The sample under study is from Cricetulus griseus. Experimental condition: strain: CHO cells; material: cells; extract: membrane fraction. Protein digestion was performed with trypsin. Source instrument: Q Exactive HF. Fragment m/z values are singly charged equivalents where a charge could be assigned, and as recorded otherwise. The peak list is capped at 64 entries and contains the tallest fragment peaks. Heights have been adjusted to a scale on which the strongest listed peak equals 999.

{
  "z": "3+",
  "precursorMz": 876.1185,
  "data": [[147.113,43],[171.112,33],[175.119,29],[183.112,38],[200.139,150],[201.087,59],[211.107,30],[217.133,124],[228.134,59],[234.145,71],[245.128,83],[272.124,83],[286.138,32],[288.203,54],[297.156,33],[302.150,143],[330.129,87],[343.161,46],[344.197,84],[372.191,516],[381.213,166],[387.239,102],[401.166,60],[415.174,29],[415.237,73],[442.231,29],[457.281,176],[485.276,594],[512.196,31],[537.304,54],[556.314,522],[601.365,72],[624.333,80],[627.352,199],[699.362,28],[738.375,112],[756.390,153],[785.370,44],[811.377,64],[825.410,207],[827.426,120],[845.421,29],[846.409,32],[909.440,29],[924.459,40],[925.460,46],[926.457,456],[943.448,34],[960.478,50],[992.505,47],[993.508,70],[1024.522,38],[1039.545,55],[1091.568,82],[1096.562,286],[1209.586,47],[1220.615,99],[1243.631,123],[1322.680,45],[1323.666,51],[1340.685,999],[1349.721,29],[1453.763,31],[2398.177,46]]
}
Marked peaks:
- y1 +K, 147.113
- y2 +S, 234.145
- y3 +F, 381.213
- y5 +GV, 537.304
- y6 +S, 624.333
- y7 +N, 738.375
- y8 +S, 825.410
- y9 +T, 926.457
- y10 +I, 1039.545
- y11 +G, 1096.562
- y12 +F, 1243.631
- y13 +P, 1340.685
- y14 +I, 1453.763
- y9-NH3, 909.440
- y13-H2O, 1322.680
- y13-NH3, 1323.666
- b3-NH3, 372.191
- b4-NH3, 485.276
- b5-NH3, 556.314
- b6-NH3, 627.352
- b7-NH3, 756.390
- b8-NH3, 827.426
- internal AV, 171.112
- internal AE, 201.087
- internal PF-CO, 217.133
- internal PF, 245.128
- internal AAE, 272.124
- internal AVD, 286.138
- internal PFG, 302.150
- internal VDD, 330.129
- internal AAEA, 343.161
- internal AVDD, 401.166
- internal IPFG, 415.237
Proposed peptide: QFLLAAEAVDDIPFGITSNSGVFSK
Certainty: 99%
PTMs: none
Formula: C120H184N28O38
Monoisotopic mass: 2625.3326 Da